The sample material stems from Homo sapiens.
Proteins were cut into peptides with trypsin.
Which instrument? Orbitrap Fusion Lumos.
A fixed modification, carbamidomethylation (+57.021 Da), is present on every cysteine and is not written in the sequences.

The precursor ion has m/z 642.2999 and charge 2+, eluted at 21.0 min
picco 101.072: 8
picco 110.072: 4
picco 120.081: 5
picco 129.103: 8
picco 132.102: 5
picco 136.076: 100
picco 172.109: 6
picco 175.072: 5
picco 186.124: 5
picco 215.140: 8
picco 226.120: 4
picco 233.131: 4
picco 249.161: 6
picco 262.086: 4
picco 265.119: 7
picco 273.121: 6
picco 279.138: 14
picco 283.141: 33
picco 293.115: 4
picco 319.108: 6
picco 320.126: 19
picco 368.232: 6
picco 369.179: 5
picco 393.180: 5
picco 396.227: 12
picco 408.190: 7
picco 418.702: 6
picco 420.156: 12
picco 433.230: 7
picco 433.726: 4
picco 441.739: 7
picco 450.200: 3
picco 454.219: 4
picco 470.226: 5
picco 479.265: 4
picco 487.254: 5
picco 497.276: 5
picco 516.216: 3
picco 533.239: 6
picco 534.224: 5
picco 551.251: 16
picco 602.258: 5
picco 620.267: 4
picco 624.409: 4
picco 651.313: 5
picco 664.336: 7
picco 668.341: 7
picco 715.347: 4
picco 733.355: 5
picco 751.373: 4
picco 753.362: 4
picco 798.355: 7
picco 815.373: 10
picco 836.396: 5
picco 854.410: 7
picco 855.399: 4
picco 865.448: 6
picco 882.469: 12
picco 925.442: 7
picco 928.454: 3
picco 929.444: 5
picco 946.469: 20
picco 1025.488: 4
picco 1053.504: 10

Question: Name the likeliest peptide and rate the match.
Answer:
* SSYPGQITGNM[Oxidation]I: 0.99

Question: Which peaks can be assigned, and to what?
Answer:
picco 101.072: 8 [imm. Q]
picco 110.072: 4 [?]
picco 120.081: 5 [?]
picco 129.103: 8 [?]
picco 132.102: 5 [y1]
picco 136.076: 100 [imm. Y]
picco 172.109: 6 [?]
picco 175.072: 5 [b2]
picco 186.124: 5 [?]
picco 215.140: 8 [y2-CH4SO]
picco 226.120: 4 [?]
picco 233.131: 4 [?]
picco 249.161: 6 [?]
picco 262.086: 4 [internal NM[Oxidation]]
picco 265.119: 7 [?]
picco 273.121: 6 [internal TGN]
picco 279.138: 14 [y2]
picco 283.141: 33 [internal PGQ]
picco 293.115: 4 [?]
picco 319.108: 6 [internal GNM[Oxidation]]
picco 320.126: 19 [b3-H2O]
picco 368.232: 6 [?]
picco 369.179: 5 [?]
picco 393.180: 5 [y3]
picco 396.227: 12 [internal PGQI]
picco 408.190: 7 [?]
picco 418.702: 6 [?]
picco 420.156: 12 [internal TGNM[Oxidation]]
picco 433.230: 7 [?]
picco 433.726: 4 [?]
picco 441.739: 7 [?]
picco 450.200: 3 [y4]
picco 454.219: 4 [?]
picco 470.226: 5 [?]
picco 479.265: 4 [?]
picco 487.254: 5 [y5-CH4SO]
picco 497.276: 5 [internal PGQIT]
picco 516.216: 3 [?]
picco 533.239: 6 [y5-H2O]
picco 534.224: 5 [y5-NH3]
picco 551.251: 16 [y5]
picco 602.258: 5 [b6-H2O]
picco 620.267: 4 [b6]
picco 624.409: 4 [?]
picco 651.313: 5 [?]
picco 664.336: 7 [y6]
picco 668.341: 7 [?]
picco 715.347: 4 [b7-H2O]
picco 733.355: 5 [b7]
picco 751.373: 4 [?]
picco 753.362: 4 [?]
picco 798.355: 7 [?]
picco 815.373: 10 [?]
picco 836.396: 5 [?]
picco 854.410: 7 [?]
picco 855.399: 4 [?]
picco 865.448: 6 [?]
picco 882.469: 12 [y9-CH4SO]
picco 925.442: 7 [?]
picco 928.454: 3 [y9-H2O]
picco 929.444: 5 [y9-NH3]
picco 946.469: 20 [y9]
picco 1025.488: 4 [?]
picco 1053.504: 10 [?]

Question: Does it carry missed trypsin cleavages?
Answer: It has none.

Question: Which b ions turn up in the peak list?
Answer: b2, b6 and b7.

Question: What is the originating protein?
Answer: Trypsin (P00761, Sus scrofa), residues 158 to 169.